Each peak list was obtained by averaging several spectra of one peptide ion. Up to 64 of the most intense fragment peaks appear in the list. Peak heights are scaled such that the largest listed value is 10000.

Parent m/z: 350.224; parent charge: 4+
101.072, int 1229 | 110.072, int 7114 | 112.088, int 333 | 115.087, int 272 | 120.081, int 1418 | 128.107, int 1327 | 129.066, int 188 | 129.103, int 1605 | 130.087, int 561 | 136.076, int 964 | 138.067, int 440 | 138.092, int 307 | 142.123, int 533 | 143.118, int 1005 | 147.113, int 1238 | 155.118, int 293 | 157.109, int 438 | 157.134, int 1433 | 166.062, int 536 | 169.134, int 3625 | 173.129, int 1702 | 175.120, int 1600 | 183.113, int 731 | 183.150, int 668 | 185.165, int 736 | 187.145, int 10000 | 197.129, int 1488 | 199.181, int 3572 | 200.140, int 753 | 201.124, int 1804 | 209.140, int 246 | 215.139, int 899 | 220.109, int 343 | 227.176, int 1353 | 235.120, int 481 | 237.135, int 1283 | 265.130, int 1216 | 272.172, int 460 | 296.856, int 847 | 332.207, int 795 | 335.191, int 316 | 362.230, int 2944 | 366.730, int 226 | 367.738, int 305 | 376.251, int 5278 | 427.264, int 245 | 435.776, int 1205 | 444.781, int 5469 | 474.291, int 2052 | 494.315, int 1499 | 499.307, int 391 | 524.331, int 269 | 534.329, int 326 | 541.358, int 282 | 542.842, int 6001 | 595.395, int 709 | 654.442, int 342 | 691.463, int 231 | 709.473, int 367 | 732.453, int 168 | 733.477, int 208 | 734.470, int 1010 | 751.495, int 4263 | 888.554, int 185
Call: VTIPVHPIIRPR
How sure: 99%
Also possible: none
Formula: C65H112N20O14; Theoretical neutral mass: 1396.8667 Da; Intensity explained: 73%; Backbone bonds with an ion: 9 of 11; Protein: PF03932 family protein CutC (cutC, P67826); Taxon: Escherichia coli; Order taken from the database: V1-T2, I9-R10
Identified fragments: imm(H) at 110.072, imm(R-NH3) at 112.088, y(1)-H2O+ at 157.109, int(PV-CO) at 169.134, a(2)+ at 173.129, y(1)+ at 175.120, b(2)-H2O+ at 183.113, int(TI-CO) at 187.145, int(PV) at 197.129, int(II-CO) at 199.181, b(2)+ at 201.124, int(VH-CO) at 209.140, int(TI) at 215.139, int(II) at 227.176, int(HP) at 235.120, int(VH) at 237.135, y(2)+ at 272.172, y(7)+++ at 296.856, y(9)+++ at 362.230, y(6)-NH3++ at 367.738, y(6)++ at 376.251, y(7)++ at 444.781, y(8)++ at 494.315, y(4)-NH3+ at 524.331, y(9)-NH3++ at 534.329, y(4)+ at 541.358, y(9)++ at 542.842, y(5)+ at 654.442, y(6)-NH3+ at 734.470, y(6)+ at 751.495, y(7)+ at 888.554

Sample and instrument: Species: Escherichia coli. How were the ions fragmented? By HCD.